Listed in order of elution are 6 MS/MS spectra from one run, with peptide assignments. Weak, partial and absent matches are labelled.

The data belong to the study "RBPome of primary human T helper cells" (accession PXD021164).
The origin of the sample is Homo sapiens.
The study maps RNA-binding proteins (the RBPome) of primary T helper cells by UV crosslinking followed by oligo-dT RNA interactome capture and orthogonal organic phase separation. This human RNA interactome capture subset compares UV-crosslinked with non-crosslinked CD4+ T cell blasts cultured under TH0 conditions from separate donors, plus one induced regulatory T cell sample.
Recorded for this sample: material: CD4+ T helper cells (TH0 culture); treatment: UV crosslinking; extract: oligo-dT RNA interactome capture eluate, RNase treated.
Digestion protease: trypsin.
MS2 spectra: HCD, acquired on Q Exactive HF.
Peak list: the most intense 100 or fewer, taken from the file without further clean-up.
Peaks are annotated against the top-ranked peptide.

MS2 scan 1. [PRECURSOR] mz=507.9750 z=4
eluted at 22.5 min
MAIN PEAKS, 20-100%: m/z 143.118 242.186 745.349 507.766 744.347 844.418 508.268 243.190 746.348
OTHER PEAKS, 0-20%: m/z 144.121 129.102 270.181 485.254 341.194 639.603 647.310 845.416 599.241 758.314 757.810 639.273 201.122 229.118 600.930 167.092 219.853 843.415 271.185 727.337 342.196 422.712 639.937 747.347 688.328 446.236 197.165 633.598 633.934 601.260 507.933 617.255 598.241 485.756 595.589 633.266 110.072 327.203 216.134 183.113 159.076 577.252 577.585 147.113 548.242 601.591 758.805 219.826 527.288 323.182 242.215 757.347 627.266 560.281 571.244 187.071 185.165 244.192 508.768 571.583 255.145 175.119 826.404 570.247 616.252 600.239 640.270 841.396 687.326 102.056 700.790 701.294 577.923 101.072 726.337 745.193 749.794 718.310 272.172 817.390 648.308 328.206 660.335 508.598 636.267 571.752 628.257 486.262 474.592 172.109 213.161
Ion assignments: 175.12 is y1, 272.17 is y2, 446.24 is y4, 560.28 is y5, 647.31 is y6, 841.40 is y8, 636.27 is y11(2+), 700.79 is y12(2+), 757.81 is y13(2+), 548.24 is y14(3+), 577.25 is y15(3+), 600.93 is y16(3+), 639.27 is y17(3+), 229.12 is b2, 255.15 is y2-17, 341.19 is y3-18, 627.27 is y11-18(2+), 201.12 is a2, 102.06 is imm E, 110.07 is imm H, 342.20 is y3-18 13C, 577.59 is y15(3+) 13C, 577.92 is y15(3+) 13C2, 601.26 is y16(3+) 13C, 601.59 is y16(3+) 13C2, 639.60 is y17(3+) 13C, 639.94 is y17(3+) 13C2, 640.27 is y17(3+) 13C3, 648.31 is y6 13C, 701.29 is y12(2+) 13C, 758.31 is y13(2+) 13C
Rank 1: IDASKNEE[Carbamidomethyl]DEGHSNSSPR 10%; IDASKNEEDE[Carbamidomethyl]GHSNSSPR 10%; IDASKNEED[Carbamidomethyl]EGHSNSSPR 10%
Positional isomers that this scan does not fully resolve.
Measured neutral mass: 2027.871 Da

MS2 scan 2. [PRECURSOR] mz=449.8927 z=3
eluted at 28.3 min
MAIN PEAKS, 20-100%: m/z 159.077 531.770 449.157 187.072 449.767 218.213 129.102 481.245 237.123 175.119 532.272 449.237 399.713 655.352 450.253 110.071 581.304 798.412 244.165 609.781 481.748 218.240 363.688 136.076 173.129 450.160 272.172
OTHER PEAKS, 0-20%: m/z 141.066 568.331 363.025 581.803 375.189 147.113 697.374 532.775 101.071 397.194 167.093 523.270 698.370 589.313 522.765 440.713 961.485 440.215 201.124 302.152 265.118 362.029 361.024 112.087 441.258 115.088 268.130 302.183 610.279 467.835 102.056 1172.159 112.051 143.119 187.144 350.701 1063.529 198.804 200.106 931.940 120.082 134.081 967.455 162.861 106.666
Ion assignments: 175.12 is y1, 568.33 is y4, 697.37 is y5, 399.71 is y6(2+), 961.49 is y7, 481.25 is y7(2+), 531.77 is y8(2+), 581.30 is y9(2+), 187.07 is b2, 522.77 is y8-18(2+), 268.13 is b3-18, 159.08 is a2, 173.13 is internal-VT-28, 201.12 is internal-VT, 237.12 is internal-TY-28, 265.12 is internal-TY, 102.06 is imm E, 110.07 is imm H, 112.09 is imm R-17, 136.08 is imm Y, 481.75 is y7(2+) 13C, 523.27 is y8-18(2+) 13C, 532.27 is y8(2+) 13C, 532.78 is y8(2+) 13C2, 581.80 is y9(2+) 13C
Rank 1: DAVTYTEH[Carbamidomethyl]AKR 70%
Measured neutral mass: 1346.656 Da

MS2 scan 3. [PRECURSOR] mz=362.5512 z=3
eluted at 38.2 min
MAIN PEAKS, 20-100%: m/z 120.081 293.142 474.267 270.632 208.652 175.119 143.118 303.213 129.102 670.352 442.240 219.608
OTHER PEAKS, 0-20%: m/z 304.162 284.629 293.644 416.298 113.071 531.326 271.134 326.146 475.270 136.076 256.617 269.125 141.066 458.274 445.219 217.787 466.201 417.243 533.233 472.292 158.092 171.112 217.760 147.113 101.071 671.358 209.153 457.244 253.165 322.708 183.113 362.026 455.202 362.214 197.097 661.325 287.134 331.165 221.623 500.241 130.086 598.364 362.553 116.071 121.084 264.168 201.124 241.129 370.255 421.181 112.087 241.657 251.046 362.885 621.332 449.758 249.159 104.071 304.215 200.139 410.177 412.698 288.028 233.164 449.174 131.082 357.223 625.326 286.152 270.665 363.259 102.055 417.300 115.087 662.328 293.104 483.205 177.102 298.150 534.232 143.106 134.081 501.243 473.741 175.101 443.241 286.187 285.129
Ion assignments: 175.12 is y1, 303.21 is y2, 416.30 is y3, 208.65 is y3(2+), 531.33 is y4, 322.71 is y5(2+), 442.24 is b3, 221.62 is b3(2+), 670.35 is b5, 158.09 is y1-17, 286.19 is y2-17, 200.14 is y3-17(2+), 253.17 is b2-17, 362.55 is parent(3+), 112.09 is imm R-17, 209.15 is y3(2+) 13C, 304.22 is y2 13C, 362.89 is parent(3+) 13C, 417.30 is y3 13C, 443.24 is b3 13C, 671.36 is b5 13C
Rank 1: IRD[Carbamidomethyl]IDLKR 50%; [Carbamidomethyl]-IRDIDLKR 35%
Positional isomers that this scan does not fully resolve.
Measured neutral mass: 1084.632 Da

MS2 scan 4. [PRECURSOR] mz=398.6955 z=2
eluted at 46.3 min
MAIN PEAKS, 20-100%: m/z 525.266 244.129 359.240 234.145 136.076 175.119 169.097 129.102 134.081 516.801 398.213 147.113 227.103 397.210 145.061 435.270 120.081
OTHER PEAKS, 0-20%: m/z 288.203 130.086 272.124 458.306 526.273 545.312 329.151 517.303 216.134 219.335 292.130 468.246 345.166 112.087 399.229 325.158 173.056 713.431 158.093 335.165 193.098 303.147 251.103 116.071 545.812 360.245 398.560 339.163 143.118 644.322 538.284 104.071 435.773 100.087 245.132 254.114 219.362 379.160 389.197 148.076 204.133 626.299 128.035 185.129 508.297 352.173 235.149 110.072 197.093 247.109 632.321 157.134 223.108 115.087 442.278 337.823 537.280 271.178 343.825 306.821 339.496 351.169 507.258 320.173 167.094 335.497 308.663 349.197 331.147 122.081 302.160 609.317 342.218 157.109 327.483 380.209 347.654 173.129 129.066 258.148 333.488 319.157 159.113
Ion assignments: 147.11 is y1, 234.15 is y2, 468.25 is y4, 525.27 is y5, 173.06 is b1, 272.12 is b2, 129.10 is y1-18, 130.09 is y1-17, 216.13 is y2-18, 507.26 is y5-18, 254.11 is b2-18, 145.06 is a1, 244.13 is a2, 292.13 is internal-GAY, 379.16 is internal-GAYS, 136.08 is imm Y, 235.15 is y2 13C, 245.13 is a2 13C, 526.27 is y5 13C
Rank 1: [Carbamidomethyl]-DVGAYSK 60%; D[Carbamidomethyl]VGAYSK 30%
Positional isomers that this scan does not fully resolve.
Measured neutral mass: 795.376 Da

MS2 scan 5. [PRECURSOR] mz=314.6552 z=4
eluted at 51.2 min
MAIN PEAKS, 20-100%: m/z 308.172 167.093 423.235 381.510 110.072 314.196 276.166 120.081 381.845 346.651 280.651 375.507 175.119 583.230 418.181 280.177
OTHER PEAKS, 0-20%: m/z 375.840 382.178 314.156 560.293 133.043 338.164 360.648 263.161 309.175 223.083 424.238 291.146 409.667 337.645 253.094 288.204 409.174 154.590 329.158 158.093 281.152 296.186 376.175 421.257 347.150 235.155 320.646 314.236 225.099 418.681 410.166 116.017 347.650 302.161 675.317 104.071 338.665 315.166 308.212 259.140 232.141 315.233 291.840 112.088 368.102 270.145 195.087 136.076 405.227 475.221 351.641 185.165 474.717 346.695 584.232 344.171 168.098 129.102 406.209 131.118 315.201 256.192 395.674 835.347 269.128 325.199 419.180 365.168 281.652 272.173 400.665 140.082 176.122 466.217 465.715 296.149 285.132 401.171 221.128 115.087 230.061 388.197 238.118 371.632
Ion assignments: 175.12 is y1, 276.17 is y2, 423.24 is y3, 560.29 is y4, 280.65 is y4(2+), 675.32 is y5, 338.16 is y5(2+), 835.35 is y6, 418.18 is y6(2+), 474.72 is y7(2+), 308.17 is b2, 154.59 is b2(2+), 421.26 is b3, 291.15 is b4(2+), 158.09 is y1-17, 259.14 is y2-17, 405.23 is y3-18, 406.21 is y3-17, 329.16 is y5-18(2+), 409.17 is y6-18(2+), 409.67 is y6-17(2+), 465.72 is y7-18(2+), 280.18 is a2, 225.10 is internal-DH-28, 253.09 is internal-DH, 285.13 is internal-HF, 110.07 is imm H, 112.09 is imm R-17, 120.08 is imm F, 133.04 is imm C(cam), 176.12 is y1 13C, 281.15 is y4(2+) 13C, 281.65 is y4(2+) 13C2, 309.18 is b2 13C, 338.67 is y5(2+) 13C, 410.17 is y6-17(2+) 13C, 418.68 is y6(2+) 13C, 419.18 is y6(2+) 13C2, 424.24 is y3 13C, 466.22 is y7-18(2+) 13C, 475.22 is y7(2+) 13C
Rank 1: [Carbamidomethyl]-LHIC[Carbamidomethyl]DHFTR 40%; LH[Carbamidomethyl]IC[Carbamidomethyl]DHFTR 35%
Positional isomers that this scan does not fully resolve.
Measured neutral mass: 1254.592 Da

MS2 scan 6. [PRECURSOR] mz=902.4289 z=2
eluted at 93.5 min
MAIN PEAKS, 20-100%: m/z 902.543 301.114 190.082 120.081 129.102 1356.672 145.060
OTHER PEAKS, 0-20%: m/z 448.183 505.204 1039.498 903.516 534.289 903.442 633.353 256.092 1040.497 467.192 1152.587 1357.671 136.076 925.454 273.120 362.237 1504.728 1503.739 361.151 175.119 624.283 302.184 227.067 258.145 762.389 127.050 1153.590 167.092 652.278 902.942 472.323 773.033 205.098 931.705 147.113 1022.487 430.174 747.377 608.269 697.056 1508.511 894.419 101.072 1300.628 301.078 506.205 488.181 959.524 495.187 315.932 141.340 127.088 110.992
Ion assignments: 147.11 is y1, 362.24 is y3, 534.29 is y5, 633.35 is y6, 762.39 is y7, 925.45 is y8, 1039.50 is y9, 1152.59 is y10, 1356.67 is y12, 1503.74 is y13, 301.11 is b2, 448.18 is b3, 505.20 is b4, 652.28 is b5, 129.10 is y1-18, 1022.49 is y9-17, 430.17 is b3-18, 488.18 is b4-17, 145.06 is a1, 273.12 is a2, 205.10 is internal-FG, 101.07 is imm Q, 120.08 is imm F, 136.08 is imm Y, 506.21 is b4 13C, 1040.50 is y9 13C, 1153.59 is y10 13C, 1357.67 is y12 13C
Rank 1: [Carbamidomethyl]-DQFGFINYEVGDSKK 50%; D[Carbamidomethyl]QFGFINYEVGDSKK 20%
Positional isomers that this scan does not fully resolve.
Measured neutral mass: 1802.843 Da